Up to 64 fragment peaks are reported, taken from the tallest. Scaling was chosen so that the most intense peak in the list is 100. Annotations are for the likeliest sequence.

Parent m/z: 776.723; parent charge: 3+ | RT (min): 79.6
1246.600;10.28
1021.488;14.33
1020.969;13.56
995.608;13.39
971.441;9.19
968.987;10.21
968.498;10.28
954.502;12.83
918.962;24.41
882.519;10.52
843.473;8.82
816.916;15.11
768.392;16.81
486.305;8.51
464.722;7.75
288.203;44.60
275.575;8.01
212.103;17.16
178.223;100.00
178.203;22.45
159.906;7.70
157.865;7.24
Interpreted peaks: 288.203 is y2, 954.502 is y8, 816.916 is y14^2+, 918.962 is y16^2+, 968.498 is y17^2+, 1246.600 is b12, 212.103 is b3-H2O
Top hit: GTAYVGFHGGLWQSVHIDDLR
Probability correct: 0.90
Other possibilities: none
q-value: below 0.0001; Neutral mass: 2327.147 Da; Order not fixed by the main ion series: G1-Y4, G6-F7, H8-W12, S14-D19, L20-R21

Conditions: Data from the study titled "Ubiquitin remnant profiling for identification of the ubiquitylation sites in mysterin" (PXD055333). The sample originates from Homo sapiens. Conditions of this sample: strain: HEK293T; material: cells; genotype: mysterin RZ finger mutant (H4509A) overexpression; extract: K-ε-GG ubiquitin remnant peptide enrichment. Proteins were proteolysed with trypsin. Spectra were recorded on Orbitrap Fusion Lumos using HCD fragmentation.